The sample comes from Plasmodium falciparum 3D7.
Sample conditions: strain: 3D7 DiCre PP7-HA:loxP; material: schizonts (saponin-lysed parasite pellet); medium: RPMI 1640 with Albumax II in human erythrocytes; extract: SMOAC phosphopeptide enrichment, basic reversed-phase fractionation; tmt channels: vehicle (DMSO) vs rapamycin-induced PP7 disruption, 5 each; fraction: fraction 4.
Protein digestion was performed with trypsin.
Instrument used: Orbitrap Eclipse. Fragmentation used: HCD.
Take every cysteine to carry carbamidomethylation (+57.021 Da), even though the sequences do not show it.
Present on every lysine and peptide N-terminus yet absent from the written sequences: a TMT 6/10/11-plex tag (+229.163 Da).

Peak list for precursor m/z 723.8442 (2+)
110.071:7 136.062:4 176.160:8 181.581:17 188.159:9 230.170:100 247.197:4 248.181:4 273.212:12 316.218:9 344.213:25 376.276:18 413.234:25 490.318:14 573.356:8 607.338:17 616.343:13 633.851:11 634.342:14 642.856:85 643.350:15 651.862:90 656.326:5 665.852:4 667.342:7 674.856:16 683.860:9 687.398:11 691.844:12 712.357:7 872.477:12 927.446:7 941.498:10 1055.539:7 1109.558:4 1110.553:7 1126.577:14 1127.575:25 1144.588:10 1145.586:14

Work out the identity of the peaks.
[(376.276, "y1"), (490.318, "y2"), (344.213, "b1"), (573.356, "y3-CH4SO"), (687.398, "y4-CH4SO"), (872.477, "y6-CH4SO"), (413.234, "b2-H3PO4"), (712.357, "b5-H3PO4"), (316.218, "a1"), (674.856, "prec-H3PO4^2"), (691.844, "prec-CH4SO^2"), (230.170, "whole tag")]

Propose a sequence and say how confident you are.
NS[Phospho]GQNM[Oxidation]NK
Match confidence: 99%

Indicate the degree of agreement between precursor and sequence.
Calculated m/z 723.8443 implies an error of -0.1 ppm.